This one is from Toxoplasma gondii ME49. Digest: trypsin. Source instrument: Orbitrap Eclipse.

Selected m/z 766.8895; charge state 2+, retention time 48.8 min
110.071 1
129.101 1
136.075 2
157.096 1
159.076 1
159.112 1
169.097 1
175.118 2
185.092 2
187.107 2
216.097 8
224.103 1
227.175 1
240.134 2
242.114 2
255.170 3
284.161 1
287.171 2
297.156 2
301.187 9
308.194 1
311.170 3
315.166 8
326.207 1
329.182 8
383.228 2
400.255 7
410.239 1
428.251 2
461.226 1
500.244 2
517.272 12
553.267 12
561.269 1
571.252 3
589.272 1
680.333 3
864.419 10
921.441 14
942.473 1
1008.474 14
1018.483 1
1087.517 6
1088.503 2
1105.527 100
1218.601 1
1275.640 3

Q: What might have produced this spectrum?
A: VSAGLPSGPSYPSASR [0.99]

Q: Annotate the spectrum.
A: imm. Y at 136.075, int(PS-CO) at 157.096, int(SA) at 159.076, a2 at 159.112, b2-H2O at 169.097, y1 at 175.118, int(PS) at 185.092, b2 at 187.107, int(SAG) at 216.097, int(PSG-H2O) at 224.103, b3-H2O at 240.134, int(PSG) at 242.114, a4 at 287.171, b4-H2O at 297.156, b4 at 315.166, int(SAGL) at 329.182, a5 at 400.255, b5-H2O at 410.239, b5 at 428.251, y9^2 at 461.226, y5-NH3 at 500.244, y5 at 517.272, y11^2 at 553.267, y6 at 680.333, y8 at 864.419, y9 at 921.441, y10 at 1008.474, y11-H2O at 1087.517, y11-NH3 at 1088.503, y11 at 1105.527, y12 at 1218.601, y13 at 1275.640

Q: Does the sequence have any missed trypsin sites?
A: Missed sites: 0.